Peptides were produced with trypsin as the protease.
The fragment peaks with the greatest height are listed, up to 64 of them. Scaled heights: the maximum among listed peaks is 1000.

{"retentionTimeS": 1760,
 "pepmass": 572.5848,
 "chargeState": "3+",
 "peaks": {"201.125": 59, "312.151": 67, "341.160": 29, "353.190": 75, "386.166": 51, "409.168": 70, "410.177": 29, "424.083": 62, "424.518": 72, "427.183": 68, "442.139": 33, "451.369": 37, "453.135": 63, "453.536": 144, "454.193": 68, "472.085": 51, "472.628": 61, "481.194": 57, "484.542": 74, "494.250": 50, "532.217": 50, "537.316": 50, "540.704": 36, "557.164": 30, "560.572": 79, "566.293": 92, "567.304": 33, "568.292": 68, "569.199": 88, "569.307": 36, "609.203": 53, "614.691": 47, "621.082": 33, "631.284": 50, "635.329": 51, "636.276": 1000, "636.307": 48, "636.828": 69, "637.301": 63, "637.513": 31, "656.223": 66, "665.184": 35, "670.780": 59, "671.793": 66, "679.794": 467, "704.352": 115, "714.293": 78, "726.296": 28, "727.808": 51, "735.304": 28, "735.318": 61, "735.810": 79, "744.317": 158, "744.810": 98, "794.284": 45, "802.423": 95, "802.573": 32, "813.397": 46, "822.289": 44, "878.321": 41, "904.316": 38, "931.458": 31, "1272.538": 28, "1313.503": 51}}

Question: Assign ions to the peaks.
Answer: y_4 = 566.293 | y_6 = 802.423 | y_7 = 931.458 | y_9++ = 636.276 | y_10++ = 679.794 | y_11++ = 744.317 | y_10-H2O++ = 670.780 | y_11-H2O++ = 735.304 | y_11-NH3++ = 735.810 | b_4-H2O = 427.183 | a_2 = 201.125 | internal-ESPY(ph) = 557.164 | internal-PY(ph)EV = 569.199 | internal-Y(ph)EVH = 609.203

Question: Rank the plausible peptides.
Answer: EVESPY(ph)EVHDYIR (confidence 0.99)